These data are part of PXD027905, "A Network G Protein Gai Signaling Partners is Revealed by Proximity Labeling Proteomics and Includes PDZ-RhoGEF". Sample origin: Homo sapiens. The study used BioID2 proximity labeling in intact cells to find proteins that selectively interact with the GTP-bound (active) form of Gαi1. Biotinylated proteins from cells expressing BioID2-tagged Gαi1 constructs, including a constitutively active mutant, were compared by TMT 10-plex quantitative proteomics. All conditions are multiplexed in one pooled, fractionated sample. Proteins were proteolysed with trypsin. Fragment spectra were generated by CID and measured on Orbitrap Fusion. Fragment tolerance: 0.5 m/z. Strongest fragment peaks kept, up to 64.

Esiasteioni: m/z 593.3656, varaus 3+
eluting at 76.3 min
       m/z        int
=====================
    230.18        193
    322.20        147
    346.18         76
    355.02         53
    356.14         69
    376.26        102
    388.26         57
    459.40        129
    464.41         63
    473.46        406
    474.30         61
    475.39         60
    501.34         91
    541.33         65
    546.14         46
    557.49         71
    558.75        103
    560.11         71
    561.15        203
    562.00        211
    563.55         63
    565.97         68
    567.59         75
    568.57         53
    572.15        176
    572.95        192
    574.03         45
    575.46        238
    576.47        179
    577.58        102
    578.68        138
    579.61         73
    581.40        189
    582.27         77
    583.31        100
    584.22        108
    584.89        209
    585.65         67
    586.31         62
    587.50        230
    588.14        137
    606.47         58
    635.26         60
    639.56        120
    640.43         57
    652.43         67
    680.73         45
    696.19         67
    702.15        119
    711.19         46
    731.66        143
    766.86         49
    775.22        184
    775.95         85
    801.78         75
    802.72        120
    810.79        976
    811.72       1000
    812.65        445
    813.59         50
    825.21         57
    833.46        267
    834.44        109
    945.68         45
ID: [TMT6plex]-SAISK[TMT6plex]PTC[Carbamidomethyl]VK[TMT6plex]
ID confidence: firm
PTMs: a TMT 6/10/11-plex tag on the N-terminus, a TMT 6/10/11-plex tag on K5, carbamidomethylation on C8 and a TMT 6/10/11-plex tag on K10 | Formula: C70[13C]12H143N16[15N]3O21S | Share of listed intensity explained: 18% | Bond coverage: 7 of 9 | From protein: X-linked retinitis pigmentosa GTPase regulator (RPGR, Q92834) | Observed mass: 1777.075 Da
Annotation: {"b5++ or a3": 473.46, "y5": 833.46, "y9++": 731.66, "y7++": 639.56, "b9++": 702.15, "y5 13C": 834.44, "y1": 376.26, "b3": 501.34, "b8++": 652.43, "y8++": 696.19, "y3": 635.26, "b2": 388.26, "b5": 945.68}